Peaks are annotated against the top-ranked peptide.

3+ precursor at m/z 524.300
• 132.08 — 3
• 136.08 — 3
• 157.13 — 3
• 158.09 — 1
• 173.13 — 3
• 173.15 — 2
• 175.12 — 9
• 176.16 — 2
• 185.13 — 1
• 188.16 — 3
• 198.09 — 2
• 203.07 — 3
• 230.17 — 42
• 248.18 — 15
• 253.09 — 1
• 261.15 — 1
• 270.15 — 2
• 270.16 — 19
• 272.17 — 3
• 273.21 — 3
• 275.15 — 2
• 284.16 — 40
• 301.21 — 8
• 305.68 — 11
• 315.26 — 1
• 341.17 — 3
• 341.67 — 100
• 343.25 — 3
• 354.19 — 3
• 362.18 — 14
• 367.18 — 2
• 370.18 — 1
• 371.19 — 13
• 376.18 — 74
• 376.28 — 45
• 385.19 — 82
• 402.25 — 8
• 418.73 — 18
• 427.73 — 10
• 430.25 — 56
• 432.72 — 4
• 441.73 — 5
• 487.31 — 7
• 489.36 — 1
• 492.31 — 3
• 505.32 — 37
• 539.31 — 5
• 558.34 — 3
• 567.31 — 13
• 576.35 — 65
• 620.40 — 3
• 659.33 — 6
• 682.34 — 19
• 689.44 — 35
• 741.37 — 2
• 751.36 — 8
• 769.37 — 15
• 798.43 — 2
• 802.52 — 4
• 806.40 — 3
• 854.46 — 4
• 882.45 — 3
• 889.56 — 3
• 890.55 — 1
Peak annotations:
y1 376.28
y2 505.32
y3 576.35
y4 689.44
y5 802.52
y6 889.56
b1 301.21
b2 430.25
b3 567.31
b3 2+ 284.16
b4 682.34
b4 2+ 341.67
b5 769.37
b5 2+ 385.19
b6 882.45
b6 2+ 441.73
y2-H2O 487.31
y3-H2O 558.34
b3-H2O 2+ 275.15
b5-H2O 751.36
b5-H2O 2+ 376.18
b6-H2O 2+ 432.72
a1 273.21
a2 402.25
a3 539.31
a5 741.37
a6 854.46
internal-LA-CO 157.13
internal-LA 185.13
internal-DS 203.07
internal-HD 253.09
tag ion 230.17
Candidate: [TMT6plex]-AEHDSILAEK[TMT6plex], probability 99%
Modified residues: a TMT 6/10/11-plex tag on the N-terminus and a TMT 6/10/11-plex tag on K10 | Theoretical neutral mass: 1569.8768 Da | Explained intensity: 81% | Bonds covered: 9 of 9 | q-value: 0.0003 | Precursor neutral mass: 1569.878 Da | Order taken from the database: none

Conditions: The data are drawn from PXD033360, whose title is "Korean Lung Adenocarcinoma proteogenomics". Biological source: Homo sapiens. Sample conditions: material: lung tissue; clinical group: never-smoker lung adenocarcinoma without EGFR or ALK alteration; extract: tryptic peptides, high-pH reversed-phase fraction, global proteome; fraction: 15. The proteins underwent trypsin digestion. The mass spectrometer used was Q Exactive, with HCD as the fragmentation method.